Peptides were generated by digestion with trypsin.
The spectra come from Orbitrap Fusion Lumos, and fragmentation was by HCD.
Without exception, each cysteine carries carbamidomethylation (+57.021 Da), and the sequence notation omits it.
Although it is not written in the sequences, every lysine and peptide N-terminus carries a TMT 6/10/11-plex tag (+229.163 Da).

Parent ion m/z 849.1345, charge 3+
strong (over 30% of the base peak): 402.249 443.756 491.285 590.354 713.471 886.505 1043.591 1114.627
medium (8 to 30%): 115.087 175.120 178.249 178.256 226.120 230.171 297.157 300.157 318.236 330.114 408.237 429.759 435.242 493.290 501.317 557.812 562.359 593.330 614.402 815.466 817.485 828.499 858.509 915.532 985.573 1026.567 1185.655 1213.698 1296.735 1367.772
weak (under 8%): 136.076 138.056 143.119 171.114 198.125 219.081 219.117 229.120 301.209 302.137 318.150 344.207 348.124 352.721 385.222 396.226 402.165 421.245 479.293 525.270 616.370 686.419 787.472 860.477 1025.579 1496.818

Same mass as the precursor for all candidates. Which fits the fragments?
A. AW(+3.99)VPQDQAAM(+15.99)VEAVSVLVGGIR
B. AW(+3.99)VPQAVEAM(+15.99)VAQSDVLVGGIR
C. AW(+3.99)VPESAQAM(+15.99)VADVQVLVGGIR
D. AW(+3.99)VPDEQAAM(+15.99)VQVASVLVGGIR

AW(+3.99)VPQAVEAM(+15.99)VAQSDVLVGGIR, option B.

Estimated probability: 0.90
Fragment matches: 143.119 is AV-CO internal; 171.114 is AV internal; 175.120 is y1; 198.125 is PQ-CO internal; 219.081 is AM(+15.99) internal; 226.120 is PQ internal; 229.120 is VE internal; 230.171 is intact tag; 297.157 is PQA internal; 300.157 is AVE internal; 301.209 is b1; 302.137 is SDV internal; 318.150 is AM(+15.99)V internal; 330.114 is EAM(+15.99)-H2O internal; 348.124 is EAM(+15.99) internal; 385.222 is y4-NH3; 396.226 is VPQA internal; 402.165 is AQSD internal; 402.249 is y4; 491.285 is b2; 501.317 is y5; 525.270 is PQAVE internal; 557.812 is y11 2+; 562.359 is a3; 590.354 is b3; 614.402 is y6; 713.471 is y7; 787.472 is a5; 815.466 is b5; 828.499 is y8; 858.509 is a6; 886.505 is b6; 915.532 is y9; 985.573 is b7; 1025.579 is y10-H2O; 1026.567 is y10-NH3; 1043.591 is y10; 1114.627 is b8; 1185.655 is b9; 1213.698 is y12; 1296.735 is y13-CH4SO; 1367.772 is y14-CH4SO; 1496.818 is y15-CH4SO